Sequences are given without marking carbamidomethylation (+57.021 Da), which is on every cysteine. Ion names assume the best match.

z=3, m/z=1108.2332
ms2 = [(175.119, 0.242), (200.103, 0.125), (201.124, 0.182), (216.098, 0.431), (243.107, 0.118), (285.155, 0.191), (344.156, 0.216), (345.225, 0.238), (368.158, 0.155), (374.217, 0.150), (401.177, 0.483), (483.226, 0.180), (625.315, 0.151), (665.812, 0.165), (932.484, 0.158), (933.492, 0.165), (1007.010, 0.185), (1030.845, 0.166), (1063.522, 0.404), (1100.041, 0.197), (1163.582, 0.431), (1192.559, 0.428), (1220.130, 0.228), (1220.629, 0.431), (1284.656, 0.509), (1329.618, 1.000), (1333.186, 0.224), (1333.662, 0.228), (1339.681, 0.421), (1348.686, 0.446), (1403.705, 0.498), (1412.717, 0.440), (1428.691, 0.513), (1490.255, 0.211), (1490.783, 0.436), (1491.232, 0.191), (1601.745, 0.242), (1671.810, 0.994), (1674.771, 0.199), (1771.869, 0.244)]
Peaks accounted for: 175.119 y1 +R, 345.225 y3 +VA, 932.484 y9, 1063.522 y10 +M, 1192.559 y11 +E, 1329.618 y12 +H, 1428.691 y13 +V, 1671.810 y16 +ATA, 1007.010 y19^2 +ELV, 1163.582 y22^2 +AEI, 1220.130 y23^2 +L, 1490.255 y28^2, 216.098 b2 +TN, 344.156 b3 +Q, 401.177 b4 +G, 933.492 y18-18^2, 1339.681 y25-17^2, 1403.705 y26-17^2, 483.226 b5-17, 200.103 internal AQ, 243.107 internal NQ, 285.155 internal QGV, 1220.629 y23^2 M+1
First choice: TNQGVQQQLAEIELVATAVHEMTATAQDVAR (0.90)
Mods: none; Calculated monoisotopic mass: 3321.6623 Da; Organism: Pseudomonas aeruginosa; Stretches of unproven order: T1-N2, V5-Q8, A10-I12, E13-V15, A16-A18, T23-D28, V29-A30

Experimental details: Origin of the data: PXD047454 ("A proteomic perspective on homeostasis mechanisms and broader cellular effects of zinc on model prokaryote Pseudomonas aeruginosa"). Source species: Pseudomonas aeruginosa PAO1. Proteomic study of how zinc availability affects Pseudomonas aeruginosa, comparing cultures grown in M9 minimal medium with or without 14.2 µM added Zn2+. Strain MPAO1 and a cntM knockout unable to make the zinc-complexing metabolite pseudopaline were used, with biological triplicates analysed by both DDA and DIA. Protein digestion was performed with trypsin. The instrument in this experiment was Q Exactive.